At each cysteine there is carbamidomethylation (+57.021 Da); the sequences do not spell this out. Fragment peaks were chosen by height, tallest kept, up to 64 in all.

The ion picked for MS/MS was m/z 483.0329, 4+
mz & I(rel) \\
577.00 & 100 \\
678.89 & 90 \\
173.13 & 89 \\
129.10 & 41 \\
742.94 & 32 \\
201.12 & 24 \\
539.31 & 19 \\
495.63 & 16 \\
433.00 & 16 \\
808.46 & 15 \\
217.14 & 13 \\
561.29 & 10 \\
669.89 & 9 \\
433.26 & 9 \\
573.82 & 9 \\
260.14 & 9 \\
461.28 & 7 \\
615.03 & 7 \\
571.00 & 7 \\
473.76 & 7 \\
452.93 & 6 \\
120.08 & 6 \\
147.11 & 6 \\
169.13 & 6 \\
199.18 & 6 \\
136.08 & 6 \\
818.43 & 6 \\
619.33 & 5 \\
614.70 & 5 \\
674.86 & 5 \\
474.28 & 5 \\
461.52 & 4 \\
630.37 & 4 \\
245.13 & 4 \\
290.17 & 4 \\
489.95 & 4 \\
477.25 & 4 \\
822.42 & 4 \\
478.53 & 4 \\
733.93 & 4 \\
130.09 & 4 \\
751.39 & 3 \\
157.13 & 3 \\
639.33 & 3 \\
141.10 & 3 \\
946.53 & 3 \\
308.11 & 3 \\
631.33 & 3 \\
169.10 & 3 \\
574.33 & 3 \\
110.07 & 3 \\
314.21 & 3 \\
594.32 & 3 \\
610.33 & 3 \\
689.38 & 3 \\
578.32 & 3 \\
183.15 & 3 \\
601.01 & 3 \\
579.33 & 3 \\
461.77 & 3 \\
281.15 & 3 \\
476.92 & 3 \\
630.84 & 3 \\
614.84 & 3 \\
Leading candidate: SLIMKPLSIKEKPSTEK
Confidence in the match: 99%
Chemical formula: C86H153N21O26S
Mass error: +0.4 ppm
Share of listed intensity explained: 81%
Bonds covered: 12 of 16
Measured neutral mass: 1928.102 Da
Fragment matches:
m/z 577.00: y15 3+
m/z 678.89: y12 2+
m/z 173.13: a2
m/z 129.10: y1-H2O
m/z 742.94: y13 2+
m/z 201.12: b2
m/z 539.31: y14 3+
m/z 495.63: y13 3+
m/z 433.00: y15 4+
m/z 808.46: y14 2+
m/z 217.14: int IM-CO
m/z 561.29: y5
m/z 669.89: y12-H2O 2+
m/z 433.26: y15 4+ isotope
m/z 573.82: y10 2+
m/z 260.14: int MK
m/z 615.03: y16 3+ isotope
m/z 473.76: y8 2+
m/z 452.93: y12 3+
m/z 147.11: y1
m/z 818.43: y7
m/z 614.70: y16 3+
m/z 630.37: y11 2+
m/z 245.13: int IM
m/z 478.53: p-H2O 4+
m/z 733.93: y13-H2O 2+
m/z 130.09: y1-NH3
m/z 946.53: y8
m/z 314.21: b3
m/z 689.38: y6
m/z 281.15: y5 2+

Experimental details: The experiment used HCD for fragmentation. No biological sample was used; the peptides were synthesised.